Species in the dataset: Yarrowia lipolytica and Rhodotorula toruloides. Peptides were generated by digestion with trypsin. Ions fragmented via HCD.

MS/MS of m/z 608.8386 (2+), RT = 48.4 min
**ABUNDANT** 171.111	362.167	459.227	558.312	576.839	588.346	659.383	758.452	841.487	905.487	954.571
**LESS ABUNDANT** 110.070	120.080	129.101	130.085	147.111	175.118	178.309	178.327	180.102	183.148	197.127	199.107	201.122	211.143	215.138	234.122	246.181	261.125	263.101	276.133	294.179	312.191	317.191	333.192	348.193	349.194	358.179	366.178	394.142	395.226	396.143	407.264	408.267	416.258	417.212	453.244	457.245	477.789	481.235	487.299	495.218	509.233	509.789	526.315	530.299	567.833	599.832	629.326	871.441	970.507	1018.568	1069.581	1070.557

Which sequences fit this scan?
TPIM[Oxidation]VATAVAAR (confident, 99%)

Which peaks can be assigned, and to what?
175.118  y1 +R
317.191  y3 +AA
416.258  y4 +V
487.299  y5 +A
588.346  y6 +T
659.383  y7 +A
758.452  y8 +V
905.487  y9 +M[Oxidation]
453.244  y9++
1018.568  y10 +I
509.789  y10++
558.312  y11++ +P
199.107  b2 +TP
312.191  b3 +I
459.227  b4 +M[Oxidation]
629.326  b6 +VA
841.487  y9-CH4SO
954.571  y10-CH4SO
477.789  y10-CH4SO++
526.315  y11-CH4SO++
294.179  b3-H2O
395.226  b4-CH4SO
171.111  a2
576.839  p-CH4SO++
599.832  p-H2O++
183.148  internal-PI-CO
211.143  internal-PI
261.125  internal-IM[Oxidation]
358.179  internal-PIM[Oxidation]
457.245  internal-PIM[Oxidation]V

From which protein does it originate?
RNA helicase (FGENESH: predicted gene_2.381, A0A0K3CDW2, Rhodotorula toruloides), residues 486 to 497; it is shared, with other genes numbering 1.

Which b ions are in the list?
b2, b3, b4 and b6.

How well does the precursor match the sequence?
m/z (calc) = 608.8395; error = -1.6 ppm.